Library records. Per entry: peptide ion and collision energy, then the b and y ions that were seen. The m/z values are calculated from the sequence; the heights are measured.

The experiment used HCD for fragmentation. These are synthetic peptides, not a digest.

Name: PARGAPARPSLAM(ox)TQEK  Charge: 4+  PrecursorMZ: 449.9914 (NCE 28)
147.113|38.6[y1] 169.097|6.7[b2] 227.132|11.1[b5^2+] 276.155|12.5[y2] 326.652|6.7[y5^2+]
362.171|4.3[y6^2+] 382.556|10.1[b12^3+] 389.228|6.5[b8^2+] 404.214|13.8[y3] 431.568|6.2[b13^3+]
448.903|9.1[y12^3+] 453.257|7.4[b5] 465.250|8.8[b14^3+] 481.270|50.7[b10^2+] 505.262|42.2[y4]
537.812|97.0[b11^2+] 567.302|45.2[y16^3+] 573.331|100.0[b12^2+] 646.848|16.3[b13^2+] 652.297|21.0[y5]
672.851|16.0[y12^2+] 723.334|9.5[y6]

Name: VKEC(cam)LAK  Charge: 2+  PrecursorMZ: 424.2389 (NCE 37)
147.113|82.7[y1] 218.150|68.4[y2] 374.705|21.8[y6^2+] 491.265|35.4[y4] 620.307|100.0[y5]
748.402|35.6[y6]

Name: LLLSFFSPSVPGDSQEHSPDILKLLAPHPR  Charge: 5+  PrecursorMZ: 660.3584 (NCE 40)
137.082|2.1[y3^3+] 175.119|21.6[y1] 205.119|4.3[y3^2+] 227.175|89.4[b2] 253.645|13.6[y4^2+]
272.172|46.9[y2] 289.164|5.5[y5^2+] 340.259|7.3[b3] 402.248|2.4[y7^2+] 409.231|8.9[y3]
427.292|5.8[b4] 466.295|10.5[y8^2+] 506.283|100.0[y4] 577.320|70.2[y5] 685.419|4.6[y12^2+]
690.405|75.4[y6] 704.039|2.6[y19^3+] 721.428|2.9[b6] 728.935|3.1[y13^2+] 736.390|7.5[y20^3+]
797.465|3.6[y14^2+] 803.489|62.6[y7] 808.460|3.8[b7] 931.584|25.6[y8] 969.531|3.4[y17^2+]
992.545|2.4[b9] 1044.668|6.7[y9] 1055.556|4.0[y19^2+] 1104.082|9.4[y20^2+] 1157.752|2.6[y10]
1369.831|8.5[y12] 1456.863|2.9[y13]

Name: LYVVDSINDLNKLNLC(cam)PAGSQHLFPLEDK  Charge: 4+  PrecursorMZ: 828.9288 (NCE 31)
147.113|6.2[y1] 262.140|19.9[y2] 277.155|100.0[b2] 376.223|26.6[b3] 391.182|6.7[y3]
475.292|1.9[b4] 499.769|4.7[y8^2+] 504.266|1.9[y4] 590.318|2.0[b5] 601.319|45.8[y5]
607.314|2.3[y10^2+] 635.825|4.8[y11^2+] 671.344|2.3[y12^2+] 677.350|1.0[b6] 689.695|1.2[y18^3+]
719.870|28.9[y13^2+] 748.388|21.6[y6] 765.404|1.5[y20^3+] 799.885|10.4[y14^2+] 841.760|4.6[y22^3+]
856.427|3.0[y15^2+] 857.972|1.0[b15^2+] 861.472|9.1[y7] 879.455|2.6[y23^3+] 904.477|1.0[b8]
908.466|6.5[y24^3+] 913.449|5.0[y16^2+] 946.808|8.8[y25^3+] 969.991|5.2[y17^2+] 979.831|7.5[y26^3+]
998.531|9.2[y8] 1012.853|4.0[y27^3+] 1019.504|1.6[b9] 1034.038|2.3[y18^2+] 1050.543|1.0[b19^2+]
1091.060|4.3[y19^2+] 1126.589|1.8[y9] 1132.589|1.5[b10] 1147.602|3.2[y20^2+] 1205.115|3.5[y21^2+]
1213.621|3.1[y10] 1226.618|3.0[b22^2+] 1246.631|1.0[b11] 1262.137|5.7[y22^2+] 1270.643|7.5[y11]
1318.679|0.9[y23^2+] 1341.680|2.7[y12] 1362.195|1.5[y24^2+] 1419.708|2.7[y25^2+] 1438.733|25.2[y13]
1598.763|3.6[y14] 1825.890|1.0[y16]

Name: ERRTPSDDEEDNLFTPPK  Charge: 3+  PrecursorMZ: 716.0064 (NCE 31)
147.113|6.6[y1] 171.113|2.3[y3^2+] 221.630|1.1[b3^2+] 244.166|30.7[y2] 272.154|1.2[b4^2+]
286.151|1.3[b2] 341.218|100.0[y3] 421.709|23.5[b7^2+] 442.266|9.4[y4] 479.223|20.9[b8^2+]
543.744|4.0[b9^2+] 589.334|1.4[y5] 608.265|5.5[b10^2+] 665.779|29.2[b11^2+] 722.800|30.0[b12^2+]
779.342|28.5[b13^2+] 816.461|2.6[y7] 842.411|3.9[b7] 852.877|27.3[b14^2+] 852.884|27.3[y15^2+]
903.400|33.1[b15^2+] 931.488|1.6[y8] 957.438|3.3[b8] 1060.531|1.0[y9] 1189.573|2.9[y10]
1215.524|0.8[b10] 1304.600|2.2[y11]

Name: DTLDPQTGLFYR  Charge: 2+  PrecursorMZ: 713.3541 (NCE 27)
175.119|2.7[y1] 217.082|29.1[b2] 330.166|7.1[b3] 338.182|4.6[y2] 442.735|0.9[y7^2+]
445.193|20.7[b4] 485.251|8.5[y3] 491.261|74.9[y8^2+] 542.246|0.9[b5] 548.775|6.8[y9^2+]
598.335|2.2[y4] 605.317|1.0[y10^2+] 655.356|13.0[y5] 655.841|0.3[y11^2+] 670.304|1.1[b6]
756.404|16.1[y6] 771.352|2.0[b7] 828.373|0.6[b8] 884.462|6.5[y7] 941.457|1.5[b9]
981.515|100.0[y8] 1088.526|0.6[b10] 1096.542|24.3[y9] 1209.626|4.1[y10] 1251.589|0.2[b11]

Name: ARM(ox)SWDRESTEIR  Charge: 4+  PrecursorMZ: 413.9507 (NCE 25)
144.605|0.8[y2^2+] 175.119|12.3[y1] 188.094|4.8[b3^2+] 228.146|8.1[b2] 231.610|1.8[b4^2+]
259.650|2.4[y4^2+] 288.203|52.0[y2] 307.145|0.5[b7^3+] 324.650|9.1[b5^2+] 350.159|1.4[b8^3+]
375.181|7.1[b3] 379.170|1.2[b9^3+] 382.163|0.9[b6^2+] 417.246|38.8[y3] 445.738|15.2[y7^2+]
460.214|2.6[b7^2+] 462.213|17.3[b4] 503.252|100.0[y8^2+] 518.293|6.8[y4] 524.735|15.2[b8^2+]
527.919|7.1[y12^3+] 568.251|23.7[b9^2+] 596.291|22.3[y9^2+] 605.325|2.0[y5] 618.775|15.8[b10^2+]
639.807|7.5[y10^2+] 648.292|0.7[b5] 683.296|3.4[b11^2+] 734.368|1.1[y6] 763.319|0.7[b6]

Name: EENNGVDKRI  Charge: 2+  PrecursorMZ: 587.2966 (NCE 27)
416.298|100.0[y3] 458.254|88.2[y8^2+] 521.749|63.1[b9^2+] 522.775|23.5[y9^2+] 531.325|31.3[y4]
687.415|51.2[y6] 758.295|25.2[b7] 801.458|30.4[y7] 915.501|29.0[y8]

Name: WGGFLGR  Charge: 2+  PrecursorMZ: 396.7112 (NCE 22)
175.119|1.6[y1] 232.140|9.9[y2] 244.108|9.4[b2] 301.130|2.9[b3] 345.224|12.5[y3]
448.198|1.0[b4] 492.293|16.9[y4] 549.314|41.1[y5] 561.282|0.3[b5] 606.336|100.0[y6]

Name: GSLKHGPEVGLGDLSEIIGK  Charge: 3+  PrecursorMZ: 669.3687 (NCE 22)
147.113|5.6[y1] 159.113|11.6[y3^2+] 204.134|24.6[y2] 258.145|6.1[b3] 317.218|8.5[y3]
403.711|12.1[b8^2+] 430.302|5.1[y4] 453.246|41.3[b9^2+] 481.756|28.2[b10^2+] 522.800|5.8[y10^2+]
523.299|6.4[b5] 538.298|100.0[b11^2+] 566.809|22.4[b12^2+] 600.845|4.1[y12^2+] 624.323|22.6[b13^2+]
646.377|23.7[y6] 680.865|21.9[b14^2+] 742.404|6.3[y15^2+] 759.461|8.9[y7] 788.902|14.7[b16^2+]
806.416|7.6[b8] 845.444|14.7[b17^2+] 874.488|15.6[y8] 874.981|11.1[y17^2+] 901.986|16.2[b18^2+]
905.484|6.8[b9] 931.509|66.3[y9] 931.523|66.3[y18^2+] 1044.594|10.0[y10] 1101.615|20.7[y11]

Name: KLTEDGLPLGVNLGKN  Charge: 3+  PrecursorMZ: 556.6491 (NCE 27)
133.061|12.9[y1] 261.156|3.8[y2] 273.156|1.9[y5^2+] 318.177|15.9[y3] 322.690|1.3[y6^2+]
343.234|0.9[b3] 351.201|1.8[y7^2+] 379.208|3.0[b7^2+] 427.735|18.0[b8^2+] 431.261|9.8[y4]
456.269|91.2[y9^2+] 472.277|1.1[b4] 484.277|1.8[b9^2+] 512.787|5.4[b10^2+] 545.304|29.0[y5]
562.322|2.0[b11^2+] 587.304|1.8[b5] 619.343|1.8[b12^2+] 644.325|23.5[b6] 675.885|3.0[b13^2+]
701.394|50.8[y7] 757.409|100.0[b7] 814.478|12.0[y8] 911.531|20.1[y9] 967.546|7.6[b9]
1024.567|14.9[b10] 1123.636|2.9[b11] 1237.679|1.5[b12]

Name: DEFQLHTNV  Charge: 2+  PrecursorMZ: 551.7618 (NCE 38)
118.086|16.1[y1] 232.129|4.7[y2] 245.077|100.0[b2] 333.177|6.2[y3] 392.145|9.0[b3]
470.236|45.5[y4] 520.204|6.8[b4] 583.320|22.1[y5] 711.378|10.2[y6] 770.347|4.2[b6]
858.447|12.0[y7]

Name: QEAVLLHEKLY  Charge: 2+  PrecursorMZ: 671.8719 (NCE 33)
182.081|63.7[y1] 258.108|34.7[b2] 295.165|23.0[y2] 329.146|100.0[b3] 423.260|24.2[y3]
428.214|8.4[b4] 458.269|5.9[y7^2+] 507.803|4.9[y8^2+] 541.298|5.3[b5] 552.303|14.5[y4]
581.335|4.4[b10^2+] 654.382|6.5[b6] 689.362|49.3[y5] 802.446|26.3[y6] 915.530|27.6[y7]
920.484|11.7[b8] 1014.598|15.4[y8] 1085.635|25.7[y9] 1214.678|6.1[y10]

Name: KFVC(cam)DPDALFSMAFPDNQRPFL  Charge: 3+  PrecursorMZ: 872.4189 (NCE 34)
132.102|6.9[y1] 276.171|1.8[b2] 279.170|6.1[y2] 375.239|3.8[b3] 376.223|14.6[y3]
431.692|1.4[b7^2+] 467.210|6.5[b8^2+] 493.756|33.4[y8^2+] 523.752|8.0[b9^2+] 532.324|5.0[y4]
535.270|3.4[b4] 567.291|10.5[y9^2+] 597.287|8.0[b10^2+] 640.803|11.1[b11^2+] 650.297|12.7[b5]
660.383|3.7[y5] 774.426|22.7[y6] 862.376|6.5[b7] 889.453|10.6[y7] 933.413|26.8[b8]
986.505|100.0[y8] 1046.498|26.3[b9] 1133.574|23.6[y9] 1193.566|4.9[b10] 1204.611|15.0[y10]
1280.598|5.4[b11] 1335.651|2.1[y11] 1422.683|2.1[y12]